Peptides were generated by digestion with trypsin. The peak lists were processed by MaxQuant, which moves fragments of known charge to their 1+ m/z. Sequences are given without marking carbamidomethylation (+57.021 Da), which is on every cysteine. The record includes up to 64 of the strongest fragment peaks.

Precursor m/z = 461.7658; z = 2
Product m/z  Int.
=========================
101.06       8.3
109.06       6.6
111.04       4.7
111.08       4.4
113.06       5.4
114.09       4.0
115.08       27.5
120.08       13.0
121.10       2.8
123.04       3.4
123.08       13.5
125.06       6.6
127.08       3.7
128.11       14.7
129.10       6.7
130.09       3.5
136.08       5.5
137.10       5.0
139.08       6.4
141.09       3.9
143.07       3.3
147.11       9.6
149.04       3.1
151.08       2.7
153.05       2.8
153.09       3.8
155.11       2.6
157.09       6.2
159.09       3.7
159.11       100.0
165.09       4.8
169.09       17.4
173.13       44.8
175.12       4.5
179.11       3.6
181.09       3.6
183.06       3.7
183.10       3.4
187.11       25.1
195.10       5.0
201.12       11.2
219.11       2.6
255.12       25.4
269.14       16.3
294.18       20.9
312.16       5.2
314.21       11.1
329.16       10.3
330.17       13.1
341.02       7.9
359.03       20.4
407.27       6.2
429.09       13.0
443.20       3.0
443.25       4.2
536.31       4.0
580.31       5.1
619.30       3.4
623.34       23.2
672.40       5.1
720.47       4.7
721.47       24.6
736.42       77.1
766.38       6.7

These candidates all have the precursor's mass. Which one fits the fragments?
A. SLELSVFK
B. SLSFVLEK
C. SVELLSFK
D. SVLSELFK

Option: D; peptide: SVLSELFK.

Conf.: near certain, 99%
Fragment matches:
147.11 y1
294.18 y2
407.27 y3
536.31 y4
623.34 y5
736.42 y6
187.11 b2
129.10 y1-18
130.09 y1-17
159.11 a2
312.16 internal LSE-18
330.17 internal LSE
443.25 internal LSEL
120.08 imm(F)